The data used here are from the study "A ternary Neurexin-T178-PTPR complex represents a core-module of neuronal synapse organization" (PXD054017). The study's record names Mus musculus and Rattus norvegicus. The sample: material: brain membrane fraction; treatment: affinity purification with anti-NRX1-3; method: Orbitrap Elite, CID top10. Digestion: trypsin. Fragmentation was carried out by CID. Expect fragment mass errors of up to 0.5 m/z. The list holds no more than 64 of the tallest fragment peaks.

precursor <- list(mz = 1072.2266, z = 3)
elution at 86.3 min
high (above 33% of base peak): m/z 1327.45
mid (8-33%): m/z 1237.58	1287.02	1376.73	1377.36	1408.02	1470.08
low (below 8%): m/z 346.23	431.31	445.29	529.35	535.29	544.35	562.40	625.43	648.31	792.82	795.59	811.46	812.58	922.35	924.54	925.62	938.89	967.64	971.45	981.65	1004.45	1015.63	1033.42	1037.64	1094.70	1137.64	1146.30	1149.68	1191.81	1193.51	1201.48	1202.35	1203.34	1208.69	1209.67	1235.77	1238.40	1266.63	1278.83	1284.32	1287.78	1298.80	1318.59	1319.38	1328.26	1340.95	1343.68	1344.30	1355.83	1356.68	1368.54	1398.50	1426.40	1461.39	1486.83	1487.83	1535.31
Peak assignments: 535.29 -> y4+ | 811.46 -> y6+ | 924.54 -> y7+ | 1094.70 -> y9+ | 1208.69 -> y10+ | 1355.83 -> y11+ | 1033.42 -> y17++ | 1327.45 -> y23++ | 1376.73 -> y24++ | 1470.08 -> y26++ | 562.40 -> b5+ | 1340.95 -> b24++ | 346.23 -> b3-H2O+ | 812.58 -> y6+ iso1 | 925.62 -> y7+ iso1 | 1209.67 -> y10+ iso1 | 1356.68 -> y11+ iso1
Top hit: YISVVPSSFIGHLQSLMFNGLLYIDLC(cam)K (very strong, 99%)
Modifications: carbamidomethylation on C27; Elemental formula: C150H232N34O40S2; Theoretical neutral mass: 3213.6607 Da; Mass error: -0.8 ppm; Backbone bonds with an ion: 10 of 27; Precursor neutral mass: 3213.658 Da; Order taken from the database: Y1-I2, S3-V4, P6-G11, H12-M17, G20-L21, Y23-I24, D25-K28